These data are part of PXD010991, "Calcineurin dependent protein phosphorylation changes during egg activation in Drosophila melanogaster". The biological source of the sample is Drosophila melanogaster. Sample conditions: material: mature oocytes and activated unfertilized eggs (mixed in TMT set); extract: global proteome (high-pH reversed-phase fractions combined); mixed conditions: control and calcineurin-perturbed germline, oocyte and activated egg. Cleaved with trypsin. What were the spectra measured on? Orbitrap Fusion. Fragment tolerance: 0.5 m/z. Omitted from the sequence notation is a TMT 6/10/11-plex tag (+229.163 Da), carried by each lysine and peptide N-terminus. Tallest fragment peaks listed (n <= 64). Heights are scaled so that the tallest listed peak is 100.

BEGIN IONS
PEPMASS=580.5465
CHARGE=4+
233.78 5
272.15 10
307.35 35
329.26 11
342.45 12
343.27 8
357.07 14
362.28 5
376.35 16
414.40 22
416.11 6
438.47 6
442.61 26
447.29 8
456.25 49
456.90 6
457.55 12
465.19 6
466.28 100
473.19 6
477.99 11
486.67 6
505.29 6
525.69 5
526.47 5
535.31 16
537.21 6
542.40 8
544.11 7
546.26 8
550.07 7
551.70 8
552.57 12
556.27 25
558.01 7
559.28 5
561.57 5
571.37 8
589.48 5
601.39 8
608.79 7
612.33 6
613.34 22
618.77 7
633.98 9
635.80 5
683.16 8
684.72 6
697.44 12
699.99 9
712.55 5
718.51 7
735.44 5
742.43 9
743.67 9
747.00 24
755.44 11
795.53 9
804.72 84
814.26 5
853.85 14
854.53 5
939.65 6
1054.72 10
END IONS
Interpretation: VHFVDGANFLRPNS[Phospho]PSPR
Confidence in the match: 98%
Molecular formula: C98[13C]4H157N29[15N]O30P; Intensity explained: 59%; Backbone bonds with an ion: 11 of 17; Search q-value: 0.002; Organism: Drosophila melanogaster; Precursor neutral mass: 2318.157 Da; Residues whose order the peaks leave open: A7-N8, L10-R11, P12-S14, P15-S16, P17-R18
Ion assignments: 272.15: y2, 456.25: y4, 552.57: y9(2+), 718.51: y12(2+), 747.00: y13(2+), 804.72: y14(2+), 853.85: y15(2+), 329.26: b1, 466.28: b2, 233.78: b2(2+), 613.34: b3, 307.35: b3(2+), 712.55: b4, 414.40: b5(2+), 535.31: b8(2+), 608.79: b9(2+), 743.67: b11(2+), 633.98: y11-H3PO4(2+), 755.44: y14-H3PO4(2+), 795.53: y14-H2O(2+), 556.27: precursor-H3PO4(4+)